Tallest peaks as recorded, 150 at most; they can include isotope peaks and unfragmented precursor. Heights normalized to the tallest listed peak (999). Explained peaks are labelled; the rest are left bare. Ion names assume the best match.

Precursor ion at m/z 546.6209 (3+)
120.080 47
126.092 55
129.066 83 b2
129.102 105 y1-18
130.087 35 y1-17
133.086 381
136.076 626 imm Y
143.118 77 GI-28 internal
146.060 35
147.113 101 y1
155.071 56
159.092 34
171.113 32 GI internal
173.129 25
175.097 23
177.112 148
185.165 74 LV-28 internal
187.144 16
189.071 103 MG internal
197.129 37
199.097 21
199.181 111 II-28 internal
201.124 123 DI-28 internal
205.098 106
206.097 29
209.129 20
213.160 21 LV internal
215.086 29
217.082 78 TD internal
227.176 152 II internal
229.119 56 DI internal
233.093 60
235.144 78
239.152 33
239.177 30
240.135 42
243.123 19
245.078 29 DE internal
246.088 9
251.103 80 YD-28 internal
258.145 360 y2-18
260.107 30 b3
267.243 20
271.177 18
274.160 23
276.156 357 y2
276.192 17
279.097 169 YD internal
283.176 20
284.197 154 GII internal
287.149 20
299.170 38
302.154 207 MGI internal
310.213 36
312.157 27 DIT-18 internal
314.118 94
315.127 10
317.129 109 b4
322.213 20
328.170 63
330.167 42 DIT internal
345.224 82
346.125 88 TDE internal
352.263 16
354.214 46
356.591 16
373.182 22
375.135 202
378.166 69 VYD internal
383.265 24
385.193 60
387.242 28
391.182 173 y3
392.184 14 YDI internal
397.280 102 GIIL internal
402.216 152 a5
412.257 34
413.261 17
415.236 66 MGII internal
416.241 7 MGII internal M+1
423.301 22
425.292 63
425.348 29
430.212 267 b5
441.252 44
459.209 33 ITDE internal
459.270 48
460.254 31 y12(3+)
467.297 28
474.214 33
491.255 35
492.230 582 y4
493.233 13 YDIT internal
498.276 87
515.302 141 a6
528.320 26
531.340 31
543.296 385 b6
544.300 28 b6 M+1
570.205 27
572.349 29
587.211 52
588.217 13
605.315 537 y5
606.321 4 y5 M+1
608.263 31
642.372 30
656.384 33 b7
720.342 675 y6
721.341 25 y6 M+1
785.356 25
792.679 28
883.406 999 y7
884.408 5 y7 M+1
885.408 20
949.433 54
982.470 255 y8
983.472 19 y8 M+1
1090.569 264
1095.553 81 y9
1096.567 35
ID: GAMGIILVYDITDEK
Estimated probability: 99%
Elemental formula: C73H120N16O24S
Precursor mass error: +1.6 ppm
Bonds covered: 13 of 14
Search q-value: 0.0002
Neutral mass: 1636.841 Da

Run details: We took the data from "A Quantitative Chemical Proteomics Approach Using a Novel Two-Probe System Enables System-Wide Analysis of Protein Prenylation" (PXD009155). Species listed for the study: Homo sapiens and Mus musculus. The protein sample was treated with trypsin for digestion. The instrument used was Q Exactive.